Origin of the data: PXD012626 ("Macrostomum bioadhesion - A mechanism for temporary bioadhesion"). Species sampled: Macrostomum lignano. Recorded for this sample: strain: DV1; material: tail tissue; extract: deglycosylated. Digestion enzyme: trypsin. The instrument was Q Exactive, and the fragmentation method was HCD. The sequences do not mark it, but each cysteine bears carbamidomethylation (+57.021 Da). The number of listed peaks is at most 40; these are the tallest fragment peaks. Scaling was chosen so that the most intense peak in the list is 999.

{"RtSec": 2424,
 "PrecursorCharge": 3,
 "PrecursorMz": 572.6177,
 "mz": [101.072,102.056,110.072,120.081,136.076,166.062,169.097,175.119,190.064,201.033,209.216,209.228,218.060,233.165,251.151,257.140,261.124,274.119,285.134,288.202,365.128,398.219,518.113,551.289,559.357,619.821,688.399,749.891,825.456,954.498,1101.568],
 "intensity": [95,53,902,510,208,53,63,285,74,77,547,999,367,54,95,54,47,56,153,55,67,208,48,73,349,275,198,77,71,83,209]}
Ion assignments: 175.119 -> y1 +R, 288.202 -> y2 +I, 559.357 -> y5 +SAL, 688.399 -> y6 +E, 825.456 -> y7 +H, 954.498 -> y8 +E, 1101.568 -> y9 +F, 551.289 -> y9^2, 619.821 -> y10^2 +H, 749.891 -> y12^2 +FL, 218.060 -> b2 +GC, 365.128 -> b3 +F, 190.064 -> a2, 251.151 -> int(LH), 257.140 -> int(HF-CO), 285.134 -> int(HF), 398.219 -> int(FLH), 102.056 -> imm. E, 110.072 -> imm. H, 120.081 -> imm. F
Ranked matches:
  GCFLHFEHESALIR | 0.99
Modified residues: only the fixed ones; Chemical formula: C77H114N22O21S; Monoisotopic mass: 1714.8250 Da; Intensity explained: 65%; Backbone bonds with an ion: 10 of 13; Order taken from the database: G1-C2, S10-L12